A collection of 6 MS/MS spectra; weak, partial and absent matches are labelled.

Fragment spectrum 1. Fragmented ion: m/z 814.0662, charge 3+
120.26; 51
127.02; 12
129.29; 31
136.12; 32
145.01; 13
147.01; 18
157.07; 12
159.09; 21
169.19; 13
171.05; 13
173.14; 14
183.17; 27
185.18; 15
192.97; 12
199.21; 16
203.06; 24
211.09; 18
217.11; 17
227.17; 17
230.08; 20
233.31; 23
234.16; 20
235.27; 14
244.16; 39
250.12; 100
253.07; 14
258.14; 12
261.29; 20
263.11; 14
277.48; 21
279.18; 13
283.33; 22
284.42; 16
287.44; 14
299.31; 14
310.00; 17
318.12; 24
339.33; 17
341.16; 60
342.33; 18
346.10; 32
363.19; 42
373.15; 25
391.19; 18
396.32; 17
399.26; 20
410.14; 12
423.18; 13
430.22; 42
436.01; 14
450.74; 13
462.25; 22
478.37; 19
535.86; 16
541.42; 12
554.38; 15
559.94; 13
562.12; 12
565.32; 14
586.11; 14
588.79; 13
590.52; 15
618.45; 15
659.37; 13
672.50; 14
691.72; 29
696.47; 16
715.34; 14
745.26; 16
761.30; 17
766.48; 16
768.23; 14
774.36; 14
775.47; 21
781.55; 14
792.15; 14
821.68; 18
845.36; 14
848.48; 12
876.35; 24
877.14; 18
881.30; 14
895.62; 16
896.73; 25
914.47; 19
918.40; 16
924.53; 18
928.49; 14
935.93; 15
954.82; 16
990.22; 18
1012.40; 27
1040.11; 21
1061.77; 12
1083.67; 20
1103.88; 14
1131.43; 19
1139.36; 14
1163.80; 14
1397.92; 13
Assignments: -
Proposed peptides: no peptide assigned

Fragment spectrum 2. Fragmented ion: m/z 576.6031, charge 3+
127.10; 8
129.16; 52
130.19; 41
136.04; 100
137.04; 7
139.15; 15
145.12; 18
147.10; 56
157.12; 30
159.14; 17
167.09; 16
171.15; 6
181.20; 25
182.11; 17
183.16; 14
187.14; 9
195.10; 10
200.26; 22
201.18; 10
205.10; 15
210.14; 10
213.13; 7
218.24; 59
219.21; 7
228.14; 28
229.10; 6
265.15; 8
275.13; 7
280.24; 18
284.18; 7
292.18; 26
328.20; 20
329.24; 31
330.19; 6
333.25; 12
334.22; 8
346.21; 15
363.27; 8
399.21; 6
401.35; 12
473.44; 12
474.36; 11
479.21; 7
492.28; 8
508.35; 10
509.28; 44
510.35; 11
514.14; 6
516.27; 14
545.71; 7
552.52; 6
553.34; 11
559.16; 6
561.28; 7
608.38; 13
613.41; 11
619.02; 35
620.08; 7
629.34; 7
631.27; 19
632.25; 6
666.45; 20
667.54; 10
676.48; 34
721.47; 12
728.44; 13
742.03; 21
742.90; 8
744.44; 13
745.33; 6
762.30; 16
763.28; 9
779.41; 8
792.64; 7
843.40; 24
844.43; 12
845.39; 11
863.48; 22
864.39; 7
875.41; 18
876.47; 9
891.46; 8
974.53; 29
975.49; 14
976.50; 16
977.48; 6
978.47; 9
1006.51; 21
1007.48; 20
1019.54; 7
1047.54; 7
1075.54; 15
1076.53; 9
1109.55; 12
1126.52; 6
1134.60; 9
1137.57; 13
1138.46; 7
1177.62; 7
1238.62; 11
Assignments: -
Proposed peptides: unassigned

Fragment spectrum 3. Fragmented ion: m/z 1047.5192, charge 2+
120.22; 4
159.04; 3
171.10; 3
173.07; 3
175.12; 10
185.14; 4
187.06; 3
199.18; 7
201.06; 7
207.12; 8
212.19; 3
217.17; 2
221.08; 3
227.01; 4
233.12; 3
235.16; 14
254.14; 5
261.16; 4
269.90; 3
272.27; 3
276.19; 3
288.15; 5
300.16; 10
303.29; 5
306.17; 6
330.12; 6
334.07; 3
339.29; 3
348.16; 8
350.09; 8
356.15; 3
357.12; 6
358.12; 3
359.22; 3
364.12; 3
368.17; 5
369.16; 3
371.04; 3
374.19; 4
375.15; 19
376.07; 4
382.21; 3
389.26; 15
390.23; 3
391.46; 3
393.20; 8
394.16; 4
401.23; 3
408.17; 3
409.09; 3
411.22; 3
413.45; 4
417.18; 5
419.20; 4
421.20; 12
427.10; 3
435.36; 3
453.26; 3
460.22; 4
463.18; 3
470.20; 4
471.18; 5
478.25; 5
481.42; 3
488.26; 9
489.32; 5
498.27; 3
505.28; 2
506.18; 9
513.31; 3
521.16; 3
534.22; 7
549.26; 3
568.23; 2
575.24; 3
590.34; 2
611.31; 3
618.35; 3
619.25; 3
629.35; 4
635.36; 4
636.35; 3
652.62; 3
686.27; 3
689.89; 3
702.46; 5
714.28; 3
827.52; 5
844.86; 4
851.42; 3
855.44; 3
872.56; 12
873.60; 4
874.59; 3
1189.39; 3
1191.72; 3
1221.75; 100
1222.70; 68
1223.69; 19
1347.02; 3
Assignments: -
Proposed peptides: none found

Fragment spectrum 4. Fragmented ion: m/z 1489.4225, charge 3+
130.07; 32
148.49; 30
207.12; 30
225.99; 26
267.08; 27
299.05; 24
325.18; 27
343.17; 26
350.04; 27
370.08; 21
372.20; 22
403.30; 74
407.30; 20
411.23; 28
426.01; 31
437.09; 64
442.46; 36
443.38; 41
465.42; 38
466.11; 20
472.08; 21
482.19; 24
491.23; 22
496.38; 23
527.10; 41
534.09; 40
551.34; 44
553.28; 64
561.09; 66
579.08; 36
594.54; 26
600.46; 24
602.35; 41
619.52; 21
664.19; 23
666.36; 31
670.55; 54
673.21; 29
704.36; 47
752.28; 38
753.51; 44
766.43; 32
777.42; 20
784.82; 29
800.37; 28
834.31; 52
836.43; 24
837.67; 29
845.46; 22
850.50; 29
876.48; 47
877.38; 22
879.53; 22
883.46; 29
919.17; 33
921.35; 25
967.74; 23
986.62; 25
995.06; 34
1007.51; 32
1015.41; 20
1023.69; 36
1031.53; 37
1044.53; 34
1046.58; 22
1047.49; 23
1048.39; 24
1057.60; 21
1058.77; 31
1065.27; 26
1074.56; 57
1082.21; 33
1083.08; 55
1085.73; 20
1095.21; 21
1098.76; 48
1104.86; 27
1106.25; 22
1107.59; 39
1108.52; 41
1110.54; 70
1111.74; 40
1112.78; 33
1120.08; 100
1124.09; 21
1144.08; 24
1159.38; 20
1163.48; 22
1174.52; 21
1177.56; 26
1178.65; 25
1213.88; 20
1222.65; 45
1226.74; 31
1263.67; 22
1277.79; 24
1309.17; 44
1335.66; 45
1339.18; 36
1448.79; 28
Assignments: -
Proposed peptides: unassigned

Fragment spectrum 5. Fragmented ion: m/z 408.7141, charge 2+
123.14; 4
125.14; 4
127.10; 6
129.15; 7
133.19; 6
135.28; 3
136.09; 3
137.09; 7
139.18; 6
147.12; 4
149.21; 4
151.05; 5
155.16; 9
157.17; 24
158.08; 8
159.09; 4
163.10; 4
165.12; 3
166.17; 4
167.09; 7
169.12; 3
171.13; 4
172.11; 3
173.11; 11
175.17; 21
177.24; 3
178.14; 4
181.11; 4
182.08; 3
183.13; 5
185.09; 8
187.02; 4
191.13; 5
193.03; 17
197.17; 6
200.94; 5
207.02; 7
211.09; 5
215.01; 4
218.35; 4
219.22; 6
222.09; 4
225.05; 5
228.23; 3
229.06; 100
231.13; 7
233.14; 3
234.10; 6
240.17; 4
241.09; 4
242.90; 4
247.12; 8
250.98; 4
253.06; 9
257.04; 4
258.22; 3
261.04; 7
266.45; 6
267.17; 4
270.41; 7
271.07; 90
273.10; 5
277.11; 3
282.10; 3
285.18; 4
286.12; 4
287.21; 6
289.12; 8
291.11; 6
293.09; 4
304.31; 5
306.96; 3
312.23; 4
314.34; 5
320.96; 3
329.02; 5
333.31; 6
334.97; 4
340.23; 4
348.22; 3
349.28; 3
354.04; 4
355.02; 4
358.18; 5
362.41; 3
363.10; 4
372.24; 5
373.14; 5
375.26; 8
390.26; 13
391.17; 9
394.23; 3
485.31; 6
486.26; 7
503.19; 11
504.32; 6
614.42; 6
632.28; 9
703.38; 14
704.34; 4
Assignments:
- y1, 175.17
- y3, 375.26
- y4, 503.19
- y5, 632.28
- y6, 703.38
- b2, 185.09
- b2-H2O, 167.09
- a2, 157.17
- y6 iso1, 704.34
Proposed peptides:
1. LAEQAER, good, 90%

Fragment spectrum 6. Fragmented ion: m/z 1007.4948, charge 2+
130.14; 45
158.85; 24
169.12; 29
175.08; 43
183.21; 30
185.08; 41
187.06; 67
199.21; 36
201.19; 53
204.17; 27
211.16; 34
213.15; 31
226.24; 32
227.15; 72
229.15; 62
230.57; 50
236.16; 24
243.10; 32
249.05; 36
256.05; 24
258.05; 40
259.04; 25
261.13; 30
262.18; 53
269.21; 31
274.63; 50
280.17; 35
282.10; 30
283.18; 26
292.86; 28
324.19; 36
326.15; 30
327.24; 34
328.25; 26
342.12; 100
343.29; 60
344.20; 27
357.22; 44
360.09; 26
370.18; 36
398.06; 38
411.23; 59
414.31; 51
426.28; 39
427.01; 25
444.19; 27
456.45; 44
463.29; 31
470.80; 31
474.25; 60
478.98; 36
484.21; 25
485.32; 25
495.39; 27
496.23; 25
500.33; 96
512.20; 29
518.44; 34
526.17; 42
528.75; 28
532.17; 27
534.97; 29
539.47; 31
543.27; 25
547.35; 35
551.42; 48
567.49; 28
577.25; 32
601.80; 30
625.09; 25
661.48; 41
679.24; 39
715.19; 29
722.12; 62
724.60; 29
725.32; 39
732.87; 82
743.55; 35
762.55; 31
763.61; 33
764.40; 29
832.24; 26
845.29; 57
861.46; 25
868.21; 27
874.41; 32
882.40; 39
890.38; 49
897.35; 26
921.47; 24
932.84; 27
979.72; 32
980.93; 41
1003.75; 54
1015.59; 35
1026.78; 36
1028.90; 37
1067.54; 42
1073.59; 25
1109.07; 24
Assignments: -
Proposed peptides: unidentified

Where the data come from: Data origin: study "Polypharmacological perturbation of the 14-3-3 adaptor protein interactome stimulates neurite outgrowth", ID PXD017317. The sample material stems from Rattus norvegicus. Protease for the digest: trypsin. The peptides were measured on Orbitrap Fusion. Fragment m/z values are accurate only to about 0.5.